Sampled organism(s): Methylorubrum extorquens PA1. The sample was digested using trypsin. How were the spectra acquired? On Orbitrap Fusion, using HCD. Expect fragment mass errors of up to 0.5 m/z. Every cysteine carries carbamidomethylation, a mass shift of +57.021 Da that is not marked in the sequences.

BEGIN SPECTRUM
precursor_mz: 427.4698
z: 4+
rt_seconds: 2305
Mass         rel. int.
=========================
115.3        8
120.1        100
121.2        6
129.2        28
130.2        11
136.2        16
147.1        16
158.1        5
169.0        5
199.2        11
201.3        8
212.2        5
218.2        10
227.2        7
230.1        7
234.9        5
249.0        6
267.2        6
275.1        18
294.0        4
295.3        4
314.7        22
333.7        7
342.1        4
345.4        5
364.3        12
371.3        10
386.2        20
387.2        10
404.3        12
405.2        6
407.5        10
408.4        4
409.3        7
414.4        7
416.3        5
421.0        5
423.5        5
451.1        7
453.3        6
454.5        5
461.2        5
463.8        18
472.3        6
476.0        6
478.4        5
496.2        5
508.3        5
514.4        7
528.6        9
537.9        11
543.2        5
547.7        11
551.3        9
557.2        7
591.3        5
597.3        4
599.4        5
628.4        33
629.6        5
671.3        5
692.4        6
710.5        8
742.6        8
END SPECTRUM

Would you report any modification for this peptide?
No, none to report.

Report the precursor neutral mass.
Using (m/z − 1.00728) × 4, the mass is 1705.850 Da.

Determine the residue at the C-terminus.
Residue: lysine (K).

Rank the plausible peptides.
1) FKTHPMIAETFEGAK (confidence 99%)

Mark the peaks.
147.1: y1 | 218.2: y2 | 275.1: y3 | 404.3: y4 | 551.3: y5 | 597.3: y11^2 | 514.4: b4 | 463.8: b8^2 | 528.6: b9^2 | 201.3: y2-NH3 | 386.2: y4-H2O or b10^3 | 120.1: imm(F)